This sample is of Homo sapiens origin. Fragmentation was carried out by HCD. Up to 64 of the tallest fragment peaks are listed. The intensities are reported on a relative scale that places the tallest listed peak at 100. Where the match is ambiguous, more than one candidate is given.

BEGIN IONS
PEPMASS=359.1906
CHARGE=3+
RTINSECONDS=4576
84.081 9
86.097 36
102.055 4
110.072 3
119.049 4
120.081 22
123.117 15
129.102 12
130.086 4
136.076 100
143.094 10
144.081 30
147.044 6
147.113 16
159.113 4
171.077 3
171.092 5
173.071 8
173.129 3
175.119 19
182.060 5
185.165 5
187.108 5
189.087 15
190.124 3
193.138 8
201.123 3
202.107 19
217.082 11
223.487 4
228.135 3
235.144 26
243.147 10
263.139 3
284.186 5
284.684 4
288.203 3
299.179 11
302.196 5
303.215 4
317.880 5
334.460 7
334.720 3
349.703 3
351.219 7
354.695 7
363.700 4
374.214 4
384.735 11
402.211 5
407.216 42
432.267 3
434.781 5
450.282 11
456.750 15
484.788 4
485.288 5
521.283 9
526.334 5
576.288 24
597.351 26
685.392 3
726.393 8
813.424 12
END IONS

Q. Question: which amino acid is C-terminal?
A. That is arginine (R).

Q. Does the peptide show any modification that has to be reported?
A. Negative.

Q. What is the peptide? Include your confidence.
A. YVSEFFKR
Reliability: 99%

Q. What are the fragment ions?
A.
136.076	Y immonium
407.216	y6++
235.144	a2
597.351	y4
120.081	F immonium
175.119	y1
456.750	y7++
189.087	int SE-CO
813.424	y6
299.179	y4++
217.082	int SE
450.282	y3
84.081	K-NH3 immonium
726.393	y5
354.695	y5-H2O++
187.108	int VS
159.113	int VS-CO
102.055	E immonium
363.700	y5++
303.215	y2
263.139	b2

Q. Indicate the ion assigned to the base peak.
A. m/z 136.076 corresponds to Y immonium, i.e. the immonium ion of tyrosine.

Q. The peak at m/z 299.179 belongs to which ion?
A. Ion: y4++. m/z: 299.179. Corresponds to the last 4 residues (FFKR), charge 2+.

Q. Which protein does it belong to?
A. Protein TASOR (TASOR, Q9UK61), residues 557 to 564.